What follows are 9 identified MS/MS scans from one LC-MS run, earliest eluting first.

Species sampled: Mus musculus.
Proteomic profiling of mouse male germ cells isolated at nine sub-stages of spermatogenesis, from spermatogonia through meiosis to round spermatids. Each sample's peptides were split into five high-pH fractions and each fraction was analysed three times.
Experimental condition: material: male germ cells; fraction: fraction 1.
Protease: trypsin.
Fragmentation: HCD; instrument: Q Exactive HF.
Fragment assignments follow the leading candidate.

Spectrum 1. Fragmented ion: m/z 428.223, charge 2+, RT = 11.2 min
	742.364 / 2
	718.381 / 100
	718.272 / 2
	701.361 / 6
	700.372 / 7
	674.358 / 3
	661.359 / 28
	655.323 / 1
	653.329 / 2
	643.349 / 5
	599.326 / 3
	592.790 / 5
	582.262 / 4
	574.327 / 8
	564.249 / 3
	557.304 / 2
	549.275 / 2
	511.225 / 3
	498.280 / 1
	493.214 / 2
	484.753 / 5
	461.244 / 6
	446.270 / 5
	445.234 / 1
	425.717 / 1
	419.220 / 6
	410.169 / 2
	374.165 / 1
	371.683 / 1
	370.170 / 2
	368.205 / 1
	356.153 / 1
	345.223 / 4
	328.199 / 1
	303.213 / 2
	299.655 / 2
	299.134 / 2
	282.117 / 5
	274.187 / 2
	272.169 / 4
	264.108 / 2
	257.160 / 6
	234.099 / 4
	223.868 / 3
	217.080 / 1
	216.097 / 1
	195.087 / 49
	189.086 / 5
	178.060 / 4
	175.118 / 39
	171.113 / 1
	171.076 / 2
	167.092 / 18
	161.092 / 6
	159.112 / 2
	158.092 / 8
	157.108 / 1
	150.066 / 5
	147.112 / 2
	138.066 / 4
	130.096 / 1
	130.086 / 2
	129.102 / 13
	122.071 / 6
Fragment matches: y1-H2O = 157.108 | y1-NH3 = 158.092 | a2 = 167.092 | internal AV = 171.113 | y1 = 175.118 | b2 = 195.087 | internal SQ = 216.097 | y2-NH3 = 257.160 | b3-H2O = 264.108 | y2 = 274.187 | b3 = 282.117 | y3-NH3 = 328.199 | y3 = 345.223 | internal GSQT = 374.165 | precursor-H2O^2+ = 419.220 | y4 = 446.270 | b5-H2O = 493.214 | b5 = 511.225 | y5-NH3 = 557.304 | b6-H2O = 564.249 | y5 = 574.327 | b6 = 582.262 | y6-H2O = 643.349 | y6 = 661.359 | y7-H2O = 700.372 | y7-NH3 = 701.361 | y7 = 718.381
Peptide: HGSQTAVR - firm, 99%
Molecular formula: C34H58N14O12
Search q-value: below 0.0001
Order not shown by the fragments: none

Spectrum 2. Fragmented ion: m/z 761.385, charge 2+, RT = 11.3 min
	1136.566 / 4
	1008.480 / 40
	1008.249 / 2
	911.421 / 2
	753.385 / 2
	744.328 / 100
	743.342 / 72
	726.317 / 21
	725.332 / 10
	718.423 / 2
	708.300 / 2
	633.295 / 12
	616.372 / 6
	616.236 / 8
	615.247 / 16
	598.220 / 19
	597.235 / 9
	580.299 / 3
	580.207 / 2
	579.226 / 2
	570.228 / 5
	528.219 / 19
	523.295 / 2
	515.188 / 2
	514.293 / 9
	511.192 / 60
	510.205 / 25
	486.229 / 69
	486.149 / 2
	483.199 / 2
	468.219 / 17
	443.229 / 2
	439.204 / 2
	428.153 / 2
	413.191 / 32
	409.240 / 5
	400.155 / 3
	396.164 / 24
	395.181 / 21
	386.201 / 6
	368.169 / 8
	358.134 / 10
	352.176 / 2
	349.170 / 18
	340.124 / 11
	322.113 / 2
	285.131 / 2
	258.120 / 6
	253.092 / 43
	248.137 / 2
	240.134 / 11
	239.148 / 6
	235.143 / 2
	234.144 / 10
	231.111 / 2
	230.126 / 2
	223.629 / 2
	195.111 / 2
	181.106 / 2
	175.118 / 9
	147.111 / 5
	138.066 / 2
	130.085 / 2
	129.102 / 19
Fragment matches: y1 = 175.118 | b2-H2O = 240.134 | b3 = 386.201 | y4 = 443.229 | b4 = 514.293 | y5 = 580.299 | y8 = 911.421 | y9 = 1008.480 | b10 = 1136.566
Peptide: KEQKPTTEHGPNR - good, 90%
Molecular formula: C63H104N22O22
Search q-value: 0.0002
Order not shown by the fragments: K1-Q3, T6-E8, P11-N12

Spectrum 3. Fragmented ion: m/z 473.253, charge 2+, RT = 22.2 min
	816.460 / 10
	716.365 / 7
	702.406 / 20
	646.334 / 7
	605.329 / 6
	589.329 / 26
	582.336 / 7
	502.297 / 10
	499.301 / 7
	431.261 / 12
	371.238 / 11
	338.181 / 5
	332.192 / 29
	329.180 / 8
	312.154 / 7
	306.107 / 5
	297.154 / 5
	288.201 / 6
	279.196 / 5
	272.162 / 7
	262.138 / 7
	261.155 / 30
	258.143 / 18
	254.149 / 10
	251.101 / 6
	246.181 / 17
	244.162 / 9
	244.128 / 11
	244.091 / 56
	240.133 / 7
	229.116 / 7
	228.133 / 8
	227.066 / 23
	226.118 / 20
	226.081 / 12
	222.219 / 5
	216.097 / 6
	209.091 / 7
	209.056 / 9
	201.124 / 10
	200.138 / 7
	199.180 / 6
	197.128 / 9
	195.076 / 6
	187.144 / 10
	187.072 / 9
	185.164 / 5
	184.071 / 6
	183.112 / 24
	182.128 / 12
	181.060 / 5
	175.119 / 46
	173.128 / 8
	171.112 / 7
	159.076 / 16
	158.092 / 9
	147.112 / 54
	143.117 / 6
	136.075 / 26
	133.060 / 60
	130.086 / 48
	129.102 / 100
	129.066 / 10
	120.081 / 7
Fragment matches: y1-H2O = 129.102 | y1-NH3 = 130.086 | y1 = 147.112 | a2 = 216.097 | b2-H2O = 226.081 | b2-NH3 = 227.066 | internal SAV-H2O = 240.133 | b2 = 244.091 | y2-NH3 = 244.128 | internal LSA-H2O = 254.149 | internal SAV = 258.143 | y2 = 261.155 | internal LSA = 272.162 | a3 = 329.180 | y3 = 332.192 | y4 = 431.261 | y5 = 502.297 | y6 = 589.329 | y7 = 702.406
Peptide: DQLSAVANK - firm, 99%
Molecular formula: C39H68N12O15
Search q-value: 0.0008
Order not shown by the fragments: D1-Q2

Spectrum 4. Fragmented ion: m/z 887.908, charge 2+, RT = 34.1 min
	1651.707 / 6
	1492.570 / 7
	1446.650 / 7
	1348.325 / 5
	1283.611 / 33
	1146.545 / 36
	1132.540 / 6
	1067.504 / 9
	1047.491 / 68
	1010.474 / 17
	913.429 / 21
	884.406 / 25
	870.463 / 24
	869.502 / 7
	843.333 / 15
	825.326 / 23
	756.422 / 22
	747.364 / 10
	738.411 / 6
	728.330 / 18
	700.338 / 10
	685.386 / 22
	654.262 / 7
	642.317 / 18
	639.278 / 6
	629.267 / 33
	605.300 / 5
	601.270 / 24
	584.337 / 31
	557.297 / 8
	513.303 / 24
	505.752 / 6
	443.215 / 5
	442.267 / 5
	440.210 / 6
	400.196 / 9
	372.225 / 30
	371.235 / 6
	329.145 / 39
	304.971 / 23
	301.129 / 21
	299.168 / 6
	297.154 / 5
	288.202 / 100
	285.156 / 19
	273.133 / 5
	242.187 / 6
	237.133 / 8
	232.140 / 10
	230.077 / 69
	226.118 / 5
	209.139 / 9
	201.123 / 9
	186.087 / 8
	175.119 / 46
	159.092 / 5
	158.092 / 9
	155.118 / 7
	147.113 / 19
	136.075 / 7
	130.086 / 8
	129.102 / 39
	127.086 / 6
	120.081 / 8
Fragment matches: Imm-Y = 136.075 | y1-NH3 = 158.092 | y1 = 175.119 | internal HV-CO = 209.139 | b2 = 230.077 | internal HV = 237.133 | internal YH-CO = 273.133 | y2 = 288.202 | internal YH = 301.129 | b3 = 329.145 | internal VYH = 400.196 | a5 = 601.270 | b5 = 629.267 | y10^2+ = 642.317 | a6 = 700.338 | b6 = 728.330 | y6 = 747.364 | y7 = 884.406 | y8 = 1047.491 | y9 = 1146.545 | y10 = 1283.611 | y11 = 1446.650
Peptide: DNVYHVYHNTEDLR - firm, 99%
Molecular formula: C77H111N23O26
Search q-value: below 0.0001
Order not shown by the fragments: D1-N2, N9-D12

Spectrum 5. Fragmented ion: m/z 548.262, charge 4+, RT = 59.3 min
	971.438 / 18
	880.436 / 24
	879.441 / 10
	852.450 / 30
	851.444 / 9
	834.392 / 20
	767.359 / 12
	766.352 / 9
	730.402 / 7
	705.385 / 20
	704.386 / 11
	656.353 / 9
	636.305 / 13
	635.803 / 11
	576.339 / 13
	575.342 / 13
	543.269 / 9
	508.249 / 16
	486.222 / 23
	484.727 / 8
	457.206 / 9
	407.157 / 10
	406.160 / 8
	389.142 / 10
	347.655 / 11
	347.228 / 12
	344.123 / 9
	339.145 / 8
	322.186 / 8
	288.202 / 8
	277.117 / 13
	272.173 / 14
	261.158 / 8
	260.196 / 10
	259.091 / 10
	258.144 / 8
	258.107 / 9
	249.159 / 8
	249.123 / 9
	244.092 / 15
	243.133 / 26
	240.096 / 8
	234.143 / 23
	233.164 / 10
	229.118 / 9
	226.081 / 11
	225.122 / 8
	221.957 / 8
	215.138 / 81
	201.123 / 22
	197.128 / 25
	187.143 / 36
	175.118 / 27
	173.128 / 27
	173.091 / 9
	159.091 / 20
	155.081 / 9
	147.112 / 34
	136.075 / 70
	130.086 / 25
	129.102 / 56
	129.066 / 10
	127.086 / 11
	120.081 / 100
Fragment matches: y1-H2O = 129.102 | y1-NH3 = 130.086 | Imm-Y = 136.075 | y1 = 147.112 | Imm-W = 159.091 | b2-H2O = 226.081 | b2 = 244.092 | y2-H2O = 258.144 | b3-H2O = 389.142 | b3 = 407.157 | y8^2+ = 486.222 | y10^2+ = 635.803 | y10^2+ iso1 = 636.305 | y7 = 834.392 | y8 = 971.438
Peptide: ENYLEATVWIHGDKEEEK - good, 90%
Molecular formula: C97H144N24O34
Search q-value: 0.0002
Order not shown by the fragments: E1-N2, L4-V8, W9-I10, G12-E17

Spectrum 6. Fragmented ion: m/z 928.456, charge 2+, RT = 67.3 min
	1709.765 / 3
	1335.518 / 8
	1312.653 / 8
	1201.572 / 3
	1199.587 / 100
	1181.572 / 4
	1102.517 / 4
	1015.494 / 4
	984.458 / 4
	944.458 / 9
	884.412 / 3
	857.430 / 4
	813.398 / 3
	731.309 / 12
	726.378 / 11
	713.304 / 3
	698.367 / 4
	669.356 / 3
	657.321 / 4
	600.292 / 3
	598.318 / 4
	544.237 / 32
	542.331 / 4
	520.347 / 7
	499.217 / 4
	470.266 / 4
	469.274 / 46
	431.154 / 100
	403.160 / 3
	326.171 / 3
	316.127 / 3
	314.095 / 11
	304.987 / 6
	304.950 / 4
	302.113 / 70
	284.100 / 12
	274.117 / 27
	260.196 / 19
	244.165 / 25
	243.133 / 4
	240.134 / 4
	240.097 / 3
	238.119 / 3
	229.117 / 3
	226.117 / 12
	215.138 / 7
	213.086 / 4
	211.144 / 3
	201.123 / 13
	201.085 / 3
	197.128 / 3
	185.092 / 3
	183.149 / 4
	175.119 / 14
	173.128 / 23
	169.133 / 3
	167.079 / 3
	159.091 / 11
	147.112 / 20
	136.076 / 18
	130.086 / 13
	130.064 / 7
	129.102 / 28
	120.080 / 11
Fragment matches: y1-H2O = 129.102 | y1-NH3 = 130.086 | y1 = 147.112 | Imm-W = 159.091 | internal PS-H2O = 167.079 | internal LP-CO = 183.149 | internal PS = 185.092 | internal AE = 201.085 | internal LP = 211.144 | internal EL-CO = 215.138 | internal PQ = 226.117 | internal EL = 243.133 | y2 = 244.165 | a2 = 274.117 | b2-H2O = 284.100 | b2 = 302.113 | internal WE = 316.127 | a3 = 403.160 | b3 = 431.154 | y4 = 469.274 | b4 = 544.237 | y5 = 598.318 | y12^2+ = 600.292 | b5 = 657.321 | y6 = 669.356 | y8 = 857.430 | y9 = 944.458 | y10 = 1015.494 | y11 = 1102.517 | y12-H2O = 1181.572 | y12 = 1199.587 | y13 = 1312.653
Peptide: DWELLPSASTSAEPQPK - firm, 99%
Molecular formula: C82H126N20O29
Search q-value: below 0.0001
Order not shown by the fragments: D1-W2, T10-S11, P14-Q15

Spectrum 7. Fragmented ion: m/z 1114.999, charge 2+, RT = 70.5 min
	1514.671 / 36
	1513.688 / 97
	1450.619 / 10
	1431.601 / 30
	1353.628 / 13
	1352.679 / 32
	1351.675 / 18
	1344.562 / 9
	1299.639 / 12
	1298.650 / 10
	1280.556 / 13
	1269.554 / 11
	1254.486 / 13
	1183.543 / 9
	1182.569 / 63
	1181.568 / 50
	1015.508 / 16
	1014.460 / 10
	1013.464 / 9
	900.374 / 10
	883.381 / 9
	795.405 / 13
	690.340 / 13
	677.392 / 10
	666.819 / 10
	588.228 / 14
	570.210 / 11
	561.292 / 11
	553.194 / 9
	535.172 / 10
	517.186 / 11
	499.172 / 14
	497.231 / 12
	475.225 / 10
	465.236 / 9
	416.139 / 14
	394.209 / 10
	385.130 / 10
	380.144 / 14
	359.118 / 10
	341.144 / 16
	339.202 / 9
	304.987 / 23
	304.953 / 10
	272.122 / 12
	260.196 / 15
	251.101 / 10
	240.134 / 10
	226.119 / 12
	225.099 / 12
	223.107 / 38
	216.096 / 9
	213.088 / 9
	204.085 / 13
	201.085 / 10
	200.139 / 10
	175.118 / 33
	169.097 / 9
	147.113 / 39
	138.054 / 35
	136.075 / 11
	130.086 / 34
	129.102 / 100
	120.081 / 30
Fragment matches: Imm-F = 120.081 | y1-H2O = 129.102 | y1-NH3 = 130.086 | y1 = 147.113 | y2 = 260.196 | b3 = 359.118 | b4 = 416.139 | b5-H2O = 499.172 | b5 = 517.186 | b6-H2O = 570.210 | b6 = 588.228 | y6 = 795.405 | y10 = 1269.554 | y12 = 1513.688
Peptide: DDQGTAKPFTEEDFQEMIK - firm, 99%
Molecular formula: C96H145N23O36S
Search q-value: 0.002
Order not shown by the fragments: D1-Q3, P8-F9, T10-D13, F14-M17

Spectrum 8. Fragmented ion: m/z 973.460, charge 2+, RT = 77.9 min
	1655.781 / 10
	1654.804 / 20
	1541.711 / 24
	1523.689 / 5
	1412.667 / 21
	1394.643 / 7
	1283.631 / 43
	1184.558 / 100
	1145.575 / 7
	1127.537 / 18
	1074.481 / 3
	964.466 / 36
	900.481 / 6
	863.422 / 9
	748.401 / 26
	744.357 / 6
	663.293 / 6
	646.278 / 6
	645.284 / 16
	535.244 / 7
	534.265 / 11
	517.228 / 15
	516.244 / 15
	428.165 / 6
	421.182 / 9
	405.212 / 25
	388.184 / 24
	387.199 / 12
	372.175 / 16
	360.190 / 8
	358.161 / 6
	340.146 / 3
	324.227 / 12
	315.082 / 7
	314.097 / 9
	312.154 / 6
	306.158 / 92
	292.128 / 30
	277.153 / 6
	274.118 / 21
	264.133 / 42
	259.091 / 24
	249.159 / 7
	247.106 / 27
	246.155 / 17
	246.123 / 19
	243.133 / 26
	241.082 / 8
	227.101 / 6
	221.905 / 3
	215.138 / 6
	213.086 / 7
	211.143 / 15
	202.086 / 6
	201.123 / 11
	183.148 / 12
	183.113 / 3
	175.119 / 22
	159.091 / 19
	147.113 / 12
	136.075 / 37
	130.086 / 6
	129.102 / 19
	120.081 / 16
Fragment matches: Imm-Y = 136.075 | y1 = 175.119 | internal TI = 215.138 | internal EE-H2O = 241.082 | internal LE = 243.133 | internal YL-CO = 249.159 | internal EE = 259.091 | a2 = 264.133 | b2-H2O = 274.118 | internal YL = 277.153 | b2 = 292.128 | y2 = 306.158 | internal EEV-H2O = 340.146 | internal EEV = 358.161 | internal LEE = 372.175 | b3-H2O = 387.199 | b3-NH3 = 388.184 | b3 = 405.212 | y3 = 421.182 | b4-H2O = 516.244 | b4-NH3 = 517.228 | b5-H2O = 645.284 | b5-NH3 = 646.278 | b5 = 663.293 | b6-H2O = 744.357 | y6 = 748.401 | y7 = 863.422 | y8 = 964.466 | y9 = 1127.537 | y10 = 1184.558 | y11 = 1283.631 | b12-H2O = 1394.643 | b12 = 1412.667 | y13-H2O = 1523.689 | y13 = 1541.711 | y14 = 1654.804
Peptide: QYLEEVGYTDTILDMR - firm, 99%
Molecular formula: C85H132N20O30S
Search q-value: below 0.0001
Order not shown by the fragments: Q1-Y2, T11-I12

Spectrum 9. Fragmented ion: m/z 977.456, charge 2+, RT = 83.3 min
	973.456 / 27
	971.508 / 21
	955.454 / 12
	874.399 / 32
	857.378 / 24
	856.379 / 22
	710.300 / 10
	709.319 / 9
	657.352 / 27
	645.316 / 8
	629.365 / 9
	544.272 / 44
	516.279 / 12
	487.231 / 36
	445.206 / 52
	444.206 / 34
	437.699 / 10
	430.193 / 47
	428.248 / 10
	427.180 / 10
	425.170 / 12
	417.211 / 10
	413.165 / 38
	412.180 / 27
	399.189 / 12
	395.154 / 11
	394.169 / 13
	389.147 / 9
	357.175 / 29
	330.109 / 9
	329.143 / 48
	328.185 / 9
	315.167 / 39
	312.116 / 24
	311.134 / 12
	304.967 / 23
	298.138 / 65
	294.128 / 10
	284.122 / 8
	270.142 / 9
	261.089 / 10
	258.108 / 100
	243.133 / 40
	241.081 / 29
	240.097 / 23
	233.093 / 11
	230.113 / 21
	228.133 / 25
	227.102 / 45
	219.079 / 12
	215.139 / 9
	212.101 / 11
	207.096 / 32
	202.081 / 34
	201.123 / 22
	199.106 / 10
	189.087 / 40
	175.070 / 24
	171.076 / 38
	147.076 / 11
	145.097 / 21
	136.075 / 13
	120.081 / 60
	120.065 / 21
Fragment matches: y1 = 120.065 | Imm-F = 120.081 | internal SS-CO = 147.076 | internal SS = 175.070 | y2-H2O = 189.087 | internal TP = 199.106 | internal LS = 201.123 | internal SN = 202.081 | y2 = 207.096 | internal LE-CO = 215.139 | internal MS = 219.079 | internal PE = 227.102 | internal NL = 228.133 | a2 = 230.113 | internal EM-CO = 233.093 | b2-H2O = 240.097 | b2-NH3 = 241.081 | internal LE = 243.133 | b2 = 258.108 | internal EM = 261.089 | internal ATP = 270.142 | y3 = 294.128 | internal PEA = 298.138 | b3-H2O = 311.134 | b3-NH3 = 312.116 | internal LSN = 315.167 | b3 = 329.143 | internal NLE = 357.175 | internal EATP = 399.189 | b4-H2O = 412.180 | b4-NH3 = 413.165 | y4 = 425.170 | internal LSNL = 428.248 | b4 = 430.193 | internal SNLE = 444.206 | internal PEAF = 445.206 | internal PEAFV = 544.272 | b7-H2O = 709.319 | b7-NH3 = 710.300 | b8-H2O = 856.379 | b8-NH3 = 857.378 | b8 = 874.399 | b9-H2O = 955.454 | b9 = 973.456
Peptide: QEATPEAFVLSNLEMSST - firm, 99%
Molecular formula: C83H132N20O32S
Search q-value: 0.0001
Order not shown by the fragments: Q1-E2, P5-F8, L10-E14